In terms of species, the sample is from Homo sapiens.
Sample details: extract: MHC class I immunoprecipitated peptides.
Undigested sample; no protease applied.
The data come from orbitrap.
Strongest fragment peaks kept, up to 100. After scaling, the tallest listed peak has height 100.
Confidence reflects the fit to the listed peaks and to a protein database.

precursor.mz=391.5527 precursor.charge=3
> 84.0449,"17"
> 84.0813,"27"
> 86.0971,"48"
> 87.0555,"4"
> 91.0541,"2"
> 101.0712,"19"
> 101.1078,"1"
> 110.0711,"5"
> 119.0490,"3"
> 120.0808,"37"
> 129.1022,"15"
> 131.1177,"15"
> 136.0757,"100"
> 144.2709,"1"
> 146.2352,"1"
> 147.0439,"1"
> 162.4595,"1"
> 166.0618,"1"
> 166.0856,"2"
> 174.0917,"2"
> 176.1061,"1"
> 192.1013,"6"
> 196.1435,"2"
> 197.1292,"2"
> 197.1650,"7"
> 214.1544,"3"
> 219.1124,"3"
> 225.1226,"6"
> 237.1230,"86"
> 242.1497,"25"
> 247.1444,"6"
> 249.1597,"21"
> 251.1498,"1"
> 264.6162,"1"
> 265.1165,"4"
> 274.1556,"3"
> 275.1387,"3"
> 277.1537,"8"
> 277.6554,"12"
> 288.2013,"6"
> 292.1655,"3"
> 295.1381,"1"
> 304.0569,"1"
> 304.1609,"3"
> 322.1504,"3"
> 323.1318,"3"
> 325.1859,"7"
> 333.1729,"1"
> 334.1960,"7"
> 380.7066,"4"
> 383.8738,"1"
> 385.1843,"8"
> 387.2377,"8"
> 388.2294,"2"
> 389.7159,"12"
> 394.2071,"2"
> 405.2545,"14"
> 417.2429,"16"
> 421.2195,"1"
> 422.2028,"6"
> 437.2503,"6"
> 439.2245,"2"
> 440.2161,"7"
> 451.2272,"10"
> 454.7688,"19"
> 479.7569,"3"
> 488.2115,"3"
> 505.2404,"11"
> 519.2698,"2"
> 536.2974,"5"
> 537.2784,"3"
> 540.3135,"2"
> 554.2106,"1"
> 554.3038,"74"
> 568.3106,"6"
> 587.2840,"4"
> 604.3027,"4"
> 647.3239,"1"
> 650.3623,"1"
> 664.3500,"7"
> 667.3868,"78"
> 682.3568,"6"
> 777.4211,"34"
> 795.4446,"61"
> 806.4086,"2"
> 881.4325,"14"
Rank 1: TYLQIHERI
Est. probability: 99%
Formula: C53H85N15O15 | Calculated mass: 1171.6350 Da | Explained intensity: 65% | Bonds covered: 7 of 8 | Protein match: Zinc finger protein 441 (ZNF441, Q8N8Z8) | Protein positions: 432-440 | Species: Homo sapiens | Observed mass: 1171.636 Da
Assigned peaks: Imm-E-H2O (84.0449), Imm-L/I (86.0971), Imm-Q (101.0712), Imm-H (110.0711), Imm-Y (136.0757), int(LQ-CO) (214.1544), a2 (237.1230), int(LQ) (242.1497), int(YL-CO) (249.1597), int(IH) (251.1498), b2 (265.1165), int(YL) (277.1537), y4(2+) (277.6554), y2 (288.2013), y5(2+) (334.1960), y6-NH3(2+) (389.7159), y3 (417.2429), y7(2+) (454.7688), y8(2+) (536.2974), y4-NH3 (537.2784), y4 (554.3038), y5-NH3 (650.3623), y5 (667.3868), y6 (795.4446)